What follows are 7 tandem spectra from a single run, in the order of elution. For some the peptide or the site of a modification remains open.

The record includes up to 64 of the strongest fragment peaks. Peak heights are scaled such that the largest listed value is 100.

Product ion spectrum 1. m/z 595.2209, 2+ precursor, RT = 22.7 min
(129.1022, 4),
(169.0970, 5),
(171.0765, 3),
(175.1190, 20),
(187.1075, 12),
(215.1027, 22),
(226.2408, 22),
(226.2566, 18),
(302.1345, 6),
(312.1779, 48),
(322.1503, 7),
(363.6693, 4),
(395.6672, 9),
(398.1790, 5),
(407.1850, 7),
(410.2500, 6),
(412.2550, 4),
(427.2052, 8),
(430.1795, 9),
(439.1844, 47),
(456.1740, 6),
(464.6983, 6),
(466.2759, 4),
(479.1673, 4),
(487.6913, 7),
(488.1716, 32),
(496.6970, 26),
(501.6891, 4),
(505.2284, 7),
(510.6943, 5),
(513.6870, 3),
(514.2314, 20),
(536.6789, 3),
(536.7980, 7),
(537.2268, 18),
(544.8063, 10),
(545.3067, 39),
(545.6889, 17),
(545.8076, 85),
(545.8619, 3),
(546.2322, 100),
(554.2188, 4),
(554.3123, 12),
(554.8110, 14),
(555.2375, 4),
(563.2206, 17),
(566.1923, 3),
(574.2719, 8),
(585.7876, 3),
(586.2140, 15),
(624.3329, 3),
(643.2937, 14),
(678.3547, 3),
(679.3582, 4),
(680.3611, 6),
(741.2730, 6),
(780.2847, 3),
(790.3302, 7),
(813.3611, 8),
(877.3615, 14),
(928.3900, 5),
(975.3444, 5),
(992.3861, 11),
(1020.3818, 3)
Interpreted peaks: 175.12 -> y(1) +R | 312.18 -> y(2) +H | 427.21 -> y(3) +D | 574.27 -> y(4) +F | 741.27 -> y(5) +S[+79.9663] | 975.34 -> y(7) +SM[+15.9949] | 488.17 -> y(7)++ | 545.69 -> y(8)++ +D | 215.10 -> b(2) +VD | 302.13 -> b(3) +S | 643.29 -> y(5)-H3PO4 | 322.15 -> y(5)-H3PO4++ | 790.33 -> y(6)-H3PO4 | 395.67 -> y(6)-H3PO4++ | 877.36 -> y(7)-H3PO4 | 439.18 -> y(7)-H3PO4++ | 456.17 -> y(7)-CH4SO++ | 479.17 -> y(7)-H2O++ | 992.39 -> y(8)-H3PO4 | 496.70 -> y(8)-H3PO4++ | 513.69 -> y(8)-CH4SO++ | 536.68 -> y(8)-H2O++ | 780.28 -> b(7)-H3PO4 | 187.11 -> a(2) | 546.23 -> parent-H3PO4++ | 563.22 -> parent-CH4SO++ | 586.21 -> parent-H2O++
Best hit: VDSM[+15.9949]S[+79.9663]FDHR
Confidence: firm
Elemental formula: C45H69N14O20PS; Monoisotopic mass: 1188.4271 Da; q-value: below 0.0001; Order not fixed by the main ion series: none

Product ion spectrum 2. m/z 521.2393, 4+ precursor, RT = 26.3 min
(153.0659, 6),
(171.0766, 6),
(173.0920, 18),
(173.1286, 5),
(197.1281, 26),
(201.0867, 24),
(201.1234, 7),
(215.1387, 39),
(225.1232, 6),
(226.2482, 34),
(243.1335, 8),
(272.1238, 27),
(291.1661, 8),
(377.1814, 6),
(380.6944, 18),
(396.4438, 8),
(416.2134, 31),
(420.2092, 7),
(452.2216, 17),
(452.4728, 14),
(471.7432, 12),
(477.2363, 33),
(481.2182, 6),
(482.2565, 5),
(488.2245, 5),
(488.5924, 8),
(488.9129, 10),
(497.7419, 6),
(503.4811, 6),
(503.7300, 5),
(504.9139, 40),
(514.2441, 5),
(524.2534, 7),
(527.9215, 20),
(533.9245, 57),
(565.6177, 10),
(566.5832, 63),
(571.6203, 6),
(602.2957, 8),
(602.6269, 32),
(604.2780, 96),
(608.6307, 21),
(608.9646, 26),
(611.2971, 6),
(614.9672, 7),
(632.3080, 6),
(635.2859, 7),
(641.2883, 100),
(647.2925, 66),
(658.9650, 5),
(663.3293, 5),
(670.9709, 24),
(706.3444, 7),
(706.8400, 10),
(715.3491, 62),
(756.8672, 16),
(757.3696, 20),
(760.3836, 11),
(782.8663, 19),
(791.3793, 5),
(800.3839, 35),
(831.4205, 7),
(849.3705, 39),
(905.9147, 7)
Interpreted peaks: 291.17 -> y(3) +SGK | 420.21 -> y(4) +E | 663.33 -> y(6) +KD | 760.38 -> y(7) +P | 380.69 -> y(7)++ | 831.42 -> y(8) +A | 416.21 -> y(8)++ | 524.25 -> y(10)++ +TD | 602.30 -> y(11)++ +R | 715.35 -> y(13)++ +PE | 477.24 -> y(13)+++ | 849.37 -> y(15)++ +ST[+79.9663] | 566.58 -> y(15)+++ | 905.91 -> y(16)++ +I | 604.28 -> y(16)+++ | 647.29 -> y(17)+++ +E | 670.97 -> y(18)+++ +A | 503.48 -> y(18)++++ | 272.12 -> b(3) +AAE | 706.34 -> y(13)-H2O++ | 706.84 -> y(13)-NH3++ | 756.87 -> y(14)-H3PO4++ | 800.38 -> y(15)-H3PO4++ | 173.09 -> int AE-CO | 173.13 -> int IS-CO | 201.09 -> int AE | 201.12 -> int IS | 215.14 -> int EI-CO | 225.12 -> int EI-H2O | 243.13 -> int EI | 503.73 -> y(18)++++ M+1 | 757.37 -> y(14)-H3PO4++ M+1
Best hit: AAEIST[+79.9663]PERTDAPKDESGK
Confidence: good
Elemental formula: C82H137N24O37P; Monoisotopic mass: 2080.9314 Da; Order not fixed by the main ion series: S5-T6, P7-E8, T10-D11, K14-D15, S17-K19

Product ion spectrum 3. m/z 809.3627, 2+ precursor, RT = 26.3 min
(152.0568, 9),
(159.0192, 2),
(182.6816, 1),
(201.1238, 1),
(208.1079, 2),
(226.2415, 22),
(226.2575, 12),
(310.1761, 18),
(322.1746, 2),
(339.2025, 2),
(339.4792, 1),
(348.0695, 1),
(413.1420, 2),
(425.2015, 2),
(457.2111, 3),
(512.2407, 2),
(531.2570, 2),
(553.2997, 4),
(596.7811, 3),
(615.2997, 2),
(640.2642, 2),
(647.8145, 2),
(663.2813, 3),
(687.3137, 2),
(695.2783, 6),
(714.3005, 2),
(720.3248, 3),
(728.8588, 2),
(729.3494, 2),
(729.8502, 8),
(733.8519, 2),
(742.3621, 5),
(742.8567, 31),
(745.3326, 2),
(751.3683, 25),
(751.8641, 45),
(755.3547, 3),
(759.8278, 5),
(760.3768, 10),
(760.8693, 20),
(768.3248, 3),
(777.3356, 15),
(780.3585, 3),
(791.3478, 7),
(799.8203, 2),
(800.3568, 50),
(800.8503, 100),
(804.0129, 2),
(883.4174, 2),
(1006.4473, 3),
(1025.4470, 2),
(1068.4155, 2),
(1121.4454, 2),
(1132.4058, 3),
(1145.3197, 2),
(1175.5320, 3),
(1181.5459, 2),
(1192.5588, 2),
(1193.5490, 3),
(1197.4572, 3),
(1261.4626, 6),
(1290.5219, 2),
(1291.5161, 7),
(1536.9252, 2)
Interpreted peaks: 310.18 -> y(2) +YK | 425.20 -> y(3) +D | 553.30 -> y(4) +K | 755.35 -> y(6) +SD | 883.42 -> y(7) +Q | 1121.45 -> y(9) +S[+79.9663]A | 640.26 -> y(11)++ +GT | 745.33 -> y(13)++ +PI | 339.20 -> b(3) +QPI | 512.24 -> y(9)-H3PO4++ | 1181.55 -> y(11)-H3PO4 | 647.81 -> y(12)-H3PO4++ | 208.11 -> b(2)-H2O | 322.17 -> b(3)-NH3 | 1290.52 -> b(12)-H2O | 1291.52 -> b(12)-NH3 | 687.31 -> b(13)-H3PO4++ | 760.38 -> parent-H3PO4++ | 800.36 -> parent-H2O++ | 800.85 -> parent-NH3++
Best hit: QPIGTS[+79.9663]AQSDKDYK
Confidence: firm
Elemental formula: C65H105N18O28P; Monoisotopic mass: 1616.7083 Da; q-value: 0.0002; Order not fixed by the main ion series: P2-I3, G4-T5, S6-A7, S9-D10, Y13-K14

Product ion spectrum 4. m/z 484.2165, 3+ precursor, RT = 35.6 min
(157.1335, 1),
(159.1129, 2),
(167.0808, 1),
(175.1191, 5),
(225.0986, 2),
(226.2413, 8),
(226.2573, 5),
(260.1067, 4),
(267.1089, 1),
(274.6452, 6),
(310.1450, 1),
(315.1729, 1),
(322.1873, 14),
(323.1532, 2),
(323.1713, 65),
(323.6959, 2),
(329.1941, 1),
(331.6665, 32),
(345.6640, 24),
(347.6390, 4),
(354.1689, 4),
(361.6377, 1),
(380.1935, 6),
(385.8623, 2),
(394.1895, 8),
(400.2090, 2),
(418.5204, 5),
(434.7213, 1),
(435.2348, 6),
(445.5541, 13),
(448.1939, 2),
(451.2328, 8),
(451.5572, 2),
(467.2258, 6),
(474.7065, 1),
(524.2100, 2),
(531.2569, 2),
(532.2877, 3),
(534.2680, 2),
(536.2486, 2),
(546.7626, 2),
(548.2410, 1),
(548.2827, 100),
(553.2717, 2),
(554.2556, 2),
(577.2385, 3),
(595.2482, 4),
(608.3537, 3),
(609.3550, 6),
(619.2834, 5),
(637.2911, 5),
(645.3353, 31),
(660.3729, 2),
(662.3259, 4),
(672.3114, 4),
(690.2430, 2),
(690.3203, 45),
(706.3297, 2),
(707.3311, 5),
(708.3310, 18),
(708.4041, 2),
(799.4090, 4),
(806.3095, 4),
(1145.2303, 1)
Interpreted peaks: 175.12 -> y(1) +R | 322.19 -> y(2) +F | 451.23 -> y(3) +E | 548.28 -> y(4) +P | 274.65 -> y(4)++ | 645.34 -> y(5) +P | 323.17 -> y(5)++ | 380.19 -> b(3) +IEH | 467.23 -> b(4) +S | 554.26 -> b(5) +S | 806.31 -> b(7) +T[+79.9663]A | 531.26 -> y(4)-NH3 | 799.41 -> y(7)-H3PO4 | 400.21 -> y(7)-H3PO4++ | 536.25 -> b(5)-H2O | 637.29 -> b(6)-H3PO4 | 708.33 -> b(7)-H3PO4 | 451.56 -> parent-H3PO4+++ | 225.10 -> int HS | 267.11 -> int EH
Best hit: IEHSST[+79.9663]APPEFR
Confidence: good
Elemental formula: C60H92N17O23P; Monoisotopic mass: 1449.6290 Da; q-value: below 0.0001; Order not fixed by the main ion series: I1-H3, T6-A7

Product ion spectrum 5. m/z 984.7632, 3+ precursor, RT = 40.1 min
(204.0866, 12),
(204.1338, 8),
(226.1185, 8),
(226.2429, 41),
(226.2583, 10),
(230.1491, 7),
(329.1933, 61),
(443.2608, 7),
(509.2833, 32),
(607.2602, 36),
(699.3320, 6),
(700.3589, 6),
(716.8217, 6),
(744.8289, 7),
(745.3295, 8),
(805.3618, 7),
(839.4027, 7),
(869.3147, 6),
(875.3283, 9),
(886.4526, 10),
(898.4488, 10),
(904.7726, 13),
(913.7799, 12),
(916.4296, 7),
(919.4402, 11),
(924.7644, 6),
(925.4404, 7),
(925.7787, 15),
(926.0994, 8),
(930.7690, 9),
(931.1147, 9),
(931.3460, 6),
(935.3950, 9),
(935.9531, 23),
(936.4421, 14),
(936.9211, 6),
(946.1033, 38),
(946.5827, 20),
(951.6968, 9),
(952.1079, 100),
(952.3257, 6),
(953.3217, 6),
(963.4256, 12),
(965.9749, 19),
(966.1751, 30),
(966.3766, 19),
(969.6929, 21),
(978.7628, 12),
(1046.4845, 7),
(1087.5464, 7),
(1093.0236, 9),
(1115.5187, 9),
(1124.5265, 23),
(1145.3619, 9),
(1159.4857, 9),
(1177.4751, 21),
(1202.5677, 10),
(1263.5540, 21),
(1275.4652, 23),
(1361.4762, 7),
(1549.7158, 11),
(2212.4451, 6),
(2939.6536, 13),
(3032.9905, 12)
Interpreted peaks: 329.19 -> y(3) +PGR | 607.26 -> y(5) +PT[+79.9663] | 1275.47 -> y(11) | 443.26 -> b(4) | 700.36 -> b(6) +QE | 886.45 -> b(8) +SV | 1087.55 -> b(10) +SN | 1202.57 -> b(11) +D | 1549.72 -> b(14) +TM[+15.9949]V | 839.40 -> b(15)++ +K | 509.28 -> y(5)-H3PO4 | 1177.48 -> y(11)-H3PO4 | 716.82 -> b(13)-H2O++ | 936.44 -> b(17)-H2O++ | 1124.53 -> b(21)-H3PO4++ | 1263.55 -> b(23)-H3PO4++ | 952.11 -> parent-H3PO4+++ | 963.43 -> parent-CH4SO+++ | 978.76 -> parent-H2O+++
Best hit: KSQVQESVSNDTM[+15.9949]VKPDSSTT[+79.9663]PT[+79.9663]PGR
Confidence: tentative
Could also be: KSQVQESVSNDTM[+15.9949]VKPDSS[+79.9663]TTPT[+79.9663]PGR (speculative); KSQVQESVSNDTM[+15.9949]VKPDS[+79.9663]STTPT[+79.9663]PGR (speculative); KSQVQESVSNDTM[+15.9949]VKPDSST[+79.9663]TPT[+79.9663]PGR (speculative)
These differ only in where the modification sits.
Source protein: Phototropin-2 (PHOT2, P93025); Protein positions: 283-308

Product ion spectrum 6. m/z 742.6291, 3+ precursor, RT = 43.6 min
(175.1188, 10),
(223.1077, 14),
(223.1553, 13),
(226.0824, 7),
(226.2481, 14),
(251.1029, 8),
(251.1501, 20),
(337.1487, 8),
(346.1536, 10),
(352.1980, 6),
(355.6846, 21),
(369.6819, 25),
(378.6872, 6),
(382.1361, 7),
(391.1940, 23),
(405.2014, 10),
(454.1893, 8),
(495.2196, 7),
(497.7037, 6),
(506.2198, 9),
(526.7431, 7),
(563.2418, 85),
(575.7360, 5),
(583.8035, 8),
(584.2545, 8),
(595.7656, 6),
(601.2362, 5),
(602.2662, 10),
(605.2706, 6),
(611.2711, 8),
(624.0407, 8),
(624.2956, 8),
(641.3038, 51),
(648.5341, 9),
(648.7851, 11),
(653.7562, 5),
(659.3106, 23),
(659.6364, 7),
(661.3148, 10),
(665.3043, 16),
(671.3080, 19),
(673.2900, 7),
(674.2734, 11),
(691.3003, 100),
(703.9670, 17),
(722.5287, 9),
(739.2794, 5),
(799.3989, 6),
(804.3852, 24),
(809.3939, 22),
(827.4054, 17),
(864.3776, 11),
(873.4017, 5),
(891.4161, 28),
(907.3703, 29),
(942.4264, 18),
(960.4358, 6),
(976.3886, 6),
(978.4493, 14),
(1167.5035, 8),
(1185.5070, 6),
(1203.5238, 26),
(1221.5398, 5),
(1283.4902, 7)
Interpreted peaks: 175.12 -> y(1) +R | 391.19 -> y(3) +SE | 506.22 -> y(4) +D | 563.24 -> y(5) +G | 691.30 -> y(6) +Q | 346.15 -> y(6)++ | 804.39 -> y(7) +I | 891.42 -> y(8) +S | 978.45 -> y(9) +S | 251.15 -> b(2) +HI | 352.20 -> b(3) +T | 739.28 -> b(6) +YGS[+79.9663] | 907.37 -> b(8) +PA | 454.19 -> b(8)++ | 497.70 -> b(9)++ +S | 673.29 -> y(6)-H2O | 674.27 -> y(6)-NH3 | 337.15 -> y(6)-H2O++ | 873.40 -> y(8)-H2O | 960.44 -> y(9)-H2O | 1221.54 -> y(12)-H3PO4 | 611.27 -> y(12)-H3PO4++ | 641.30 -> b(6)-H3PO4 | 369.68 -> b(7)-H3PO4++ | 809.39 -> b(8)-H3PO4 | 405.20 -> b(8)-H3PO4++ | 976.39 -> b(9)-H2O | 575.74 -> b(11)-H3PO4++ | 223.16 -> a(2)
Best hit: HITYGS[+79.9663]PASS[+79.9663]SSSIQGDSER
Confidence: tentative
Could also be: HITYGS[+79.9663]PASSS[+79.9663]SSIQGDSER (speculative); HITYGS[+79.9663]PAS[+79.9663]SSSSIQGDSER (speculative)
These differ only in where the modification sits.

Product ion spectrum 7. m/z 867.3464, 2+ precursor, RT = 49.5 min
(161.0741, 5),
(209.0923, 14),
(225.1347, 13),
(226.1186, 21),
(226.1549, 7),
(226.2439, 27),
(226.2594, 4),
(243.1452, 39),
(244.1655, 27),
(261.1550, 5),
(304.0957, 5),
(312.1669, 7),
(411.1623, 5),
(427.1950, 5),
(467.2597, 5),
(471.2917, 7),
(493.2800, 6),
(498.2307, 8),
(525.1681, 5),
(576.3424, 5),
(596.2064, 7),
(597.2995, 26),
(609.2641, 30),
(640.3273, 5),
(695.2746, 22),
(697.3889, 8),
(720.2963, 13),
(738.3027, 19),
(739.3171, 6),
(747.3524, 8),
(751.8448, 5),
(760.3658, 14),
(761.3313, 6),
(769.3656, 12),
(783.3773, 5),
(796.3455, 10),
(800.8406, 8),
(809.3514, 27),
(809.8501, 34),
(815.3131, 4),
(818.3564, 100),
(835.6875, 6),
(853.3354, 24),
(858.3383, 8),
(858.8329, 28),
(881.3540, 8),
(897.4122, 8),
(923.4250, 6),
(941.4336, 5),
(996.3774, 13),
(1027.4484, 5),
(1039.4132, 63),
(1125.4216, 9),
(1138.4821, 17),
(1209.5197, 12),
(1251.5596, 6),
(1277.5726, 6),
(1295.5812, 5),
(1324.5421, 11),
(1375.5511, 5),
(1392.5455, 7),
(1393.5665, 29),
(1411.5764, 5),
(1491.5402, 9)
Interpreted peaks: 244.17 -> y(2) +PK | 411.16 -> y(3) +S[+79.9663] | 609.26 -> y(5) +PT | 738.30 -> y(6) +E | 853.34 -> y(7) +D | 1039.41 -> y(8) +W | 1138.48 -> y(9) +V | 1209.52 -> y(10) +A | 1324.54 -> y(11) +D | 1491.54 -> y(12) +S[+79.9663] | 243.15 -> b(2) +NK | 525.17 -> b(4) +S[+79.9663]D | 596.21 -> b(5) +A | 695.27 -> b(6) +V | 881.35 -> b(7) +W | 996.38 -> b(8) +D | 1125.42 -> b(9) +E | 226.15 -> y(2)-H2O | 640.33 -> y(6)-H3PO4 | 720.30 -> y(6)-H2O | 941.43 -> y(8)-H3PO4 | 1393.57 -> y(12)-H3PO4 | 761.33 -> y(13)-H3PO4++ | 225.13 -> b(2)-H2O | 226.12 -> b(2)-NH3 | 312.17 -> b(3)-H3PO4 | 427.20 -> b(4)-H3PO4 | 498.23 -> b(5)-H3PO4 | 597.30 -> b(6)-H3PO4 | 783.38 -> b(7)-H3PO4 | 1027.45 -> b(9)-H3PO4 | 1392.55 -> b(12)-H3PO4 | 818.36 -> parent-H3PO4++ | 858.34 -> parent-H2O++ | 858.83 -> parent-NH3++
Best hit: NKS[+79.9663]DAVWDEPTS[+79.9663]PK
Confidence: firm
Elemental formula: C68H106N18O31P2; Monoisotopic mass: 1732.6747 Da; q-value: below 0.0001; Order not fixed by the main ion series: N1-K2, P10-T11, P13-K14

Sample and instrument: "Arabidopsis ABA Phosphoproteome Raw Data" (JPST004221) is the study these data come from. Sample: Arabidopsis thaliana. Recorded for this sample: strain: Col-0; genotype: wild type; material: root; treatment: abscisic acid (ABA); dose: 50 µM; time: 0 min; extract: phosphopeptide enrichment (HAMMOC). The proteins underwent trypsin digestion. The instrument in this experiment was Q Exactive; ions were fragmented by HCD.